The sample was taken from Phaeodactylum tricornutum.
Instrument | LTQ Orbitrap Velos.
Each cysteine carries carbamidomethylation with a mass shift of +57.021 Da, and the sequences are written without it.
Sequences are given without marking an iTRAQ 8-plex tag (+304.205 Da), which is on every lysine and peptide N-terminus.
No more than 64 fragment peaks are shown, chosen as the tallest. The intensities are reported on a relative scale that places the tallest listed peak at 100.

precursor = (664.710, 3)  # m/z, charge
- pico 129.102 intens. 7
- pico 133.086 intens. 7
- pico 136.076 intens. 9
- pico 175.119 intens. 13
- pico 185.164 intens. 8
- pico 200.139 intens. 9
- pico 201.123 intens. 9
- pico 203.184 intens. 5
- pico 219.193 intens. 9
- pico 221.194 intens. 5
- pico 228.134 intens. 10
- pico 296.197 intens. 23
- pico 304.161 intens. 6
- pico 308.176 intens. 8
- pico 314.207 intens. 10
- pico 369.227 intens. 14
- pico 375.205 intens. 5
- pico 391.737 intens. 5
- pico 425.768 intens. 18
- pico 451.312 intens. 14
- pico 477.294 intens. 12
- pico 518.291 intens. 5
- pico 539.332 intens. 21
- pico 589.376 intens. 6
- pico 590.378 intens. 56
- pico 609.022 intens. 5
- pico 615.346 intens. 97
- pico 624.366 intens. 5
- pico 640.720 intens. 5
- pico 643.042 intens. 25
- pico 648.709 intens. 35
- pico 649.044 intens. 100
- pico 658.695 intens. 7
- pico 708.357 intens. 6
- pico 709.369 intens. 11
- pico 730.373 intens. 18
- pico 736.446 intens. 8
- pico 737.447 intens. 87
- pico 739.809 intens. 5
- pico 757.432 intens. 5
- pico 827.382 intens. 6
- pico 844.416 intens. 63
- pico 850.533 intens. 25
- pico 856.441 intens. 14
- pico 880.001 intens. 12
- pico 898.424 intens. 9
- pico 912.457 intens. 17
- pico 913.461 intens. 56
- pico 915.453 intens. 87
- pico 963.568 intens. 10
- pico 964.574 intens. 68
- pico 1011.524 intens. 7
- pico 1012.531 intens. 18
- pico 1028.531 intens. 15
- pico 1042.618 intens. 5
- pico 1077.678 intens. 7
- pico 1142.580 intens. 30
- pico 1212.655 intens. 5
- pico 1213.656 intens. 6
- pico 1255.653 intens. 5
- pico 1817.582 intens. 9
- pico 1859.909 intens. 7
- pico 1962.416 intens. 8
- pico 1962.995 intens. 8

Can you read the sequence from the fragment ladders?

The precursor's neutral mass is 1991.108 Da, given m/z 664.710 and charge 3+.

y series from the C-terminal end, starting value H2O + H+ (19.018):
y1 175.119: +156.101 = R
y2 304.161: +129.042 = E
y4 518.291: +214.130 = perhaps L/I + T (order unknown)
y5 615.346: +97.055 = P
y6 730.373: +115.027 = D
y7 844.416: +114.043 = N
y8 915.453: +71.037 = A
y9 1028.531: +113.078 = L/I
y10 1142.580: +114.049 = N
y11 1255.653: +113.073 = L/I
Last y ion to whole peptide (MH+): 736.46 = a gap (residues unknown)

b series, reading in from the N-terminus, initial value a proton (1.007):
b2 477.294: +476.287 = perhaps A + T, after taking off the terminal +304.21 (order unknown)
b3 590.378: +113.084 = L/I
b4 737.447: +147.069 = F
b5 850.533: +113.086 = L/I
b6 964.574: +114.041 = N

What the steps support is <gap 476.287>LFLNLANDP<gap 214.130>ER; they leave the rest open. I and L are not distinguished.

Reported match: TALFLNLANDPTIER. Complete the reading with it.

476.287: [iTRAQ8plex]-TA, 476.290 by calculation
214.130: TI, 214.132 by calculation
Peptide mass: 1991.099 Da (calculated).

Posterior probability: 0.99
Ion assignments:
175.12  y1
200.14  int(LN-CO)
228.13  int(LN)
304.16  y2
308.18  y5(2+)
375.21  int(FLN)
477.29  b2
518.29  y4
590.38  b3
615.35  y5
658.70  p-H2O(3+)
730.37  y6
737.45  b4
827.38  y7-NH3
844.42  y7
850.53  b5
898.42  y8-NH3
915.45  y8
964.57  b6
1028.53  y9
1142.58  y10
1255.65  y11